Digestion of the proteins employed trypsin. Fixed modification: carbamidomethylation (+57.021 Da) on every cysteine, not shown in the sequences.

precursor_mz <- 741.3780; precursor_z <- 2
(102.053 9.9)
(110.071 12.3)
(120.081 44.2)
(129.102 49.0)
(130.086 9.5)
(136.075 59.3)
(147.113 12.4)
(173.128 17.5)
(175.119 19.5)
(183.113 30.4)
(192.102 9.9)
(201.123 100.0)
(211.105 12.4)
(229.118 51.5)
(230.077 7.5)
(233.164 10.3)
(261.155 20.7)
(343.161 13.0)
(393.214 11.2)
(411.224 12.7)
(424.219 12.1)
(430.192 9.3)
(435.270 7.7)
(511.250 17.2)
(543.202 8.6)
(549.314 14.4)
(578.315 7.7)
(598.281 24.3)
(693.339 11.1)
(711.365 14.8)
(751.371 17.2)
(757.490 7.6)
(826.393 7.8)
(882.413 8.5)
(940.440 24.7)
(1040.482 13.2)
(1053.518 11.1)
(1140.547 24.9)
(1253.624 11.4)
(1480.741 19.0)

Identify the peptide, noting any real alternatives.
EVISLNDLSSYNK (confidence 99%)

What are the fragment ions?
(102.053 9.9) ?
(110.071 12.3) ?
(120.081 44.2) ?
(129.102 49.0) y1-H2O
(130.086 9.5) y1-NH3
(136.075 59.3) immonium Y
(147.113 12.4) y1
(173.128 17.5) ?
(175.119 19.5) ?
(183.113 30.4) ?
(192.102 9.9) ?
(201.123 100.0) a2
(211.105 12.4) b2-H2O
(229.118 51.5) b2
(230.077 7.5) internal-ND
(233.164 10.3) ?
(261.155 20.7) y2
(343.161 13.0) internal-LND
(393.214 11.2) ?
(411.224 12.7) b4-H2O
(424.219 12.1) y3
(430.192 9.3) internal-SLND
(435.270 7.7) ?
(511.250 17.2) y4
(543.202 8.6) ?
(549.314 14.4) ?
(578.315 7.7) ?
(598.281 24.3) y5
(693.339 11.1) ?
(711.365 14.8) y6
(751.371 17.2) ?
(757.490 7.6) ?
(826.393 7.8) y7
(882.413 8.5) ?
(940.440 24.7) y8
(1040.482 13.2) ?
(1053.518 11.1) y9
(1140.547 24.9) y10
(1253.624 11.4) y11
(1480.741 19.0) ?
Probably co-isolated: YKPDTNDYSVSAMSDFVQR [z=3] - 175.119 [y1] | 549.314 [y4] | 751.371 [y6] | 882.413 [y7] | 1040.482 [y9]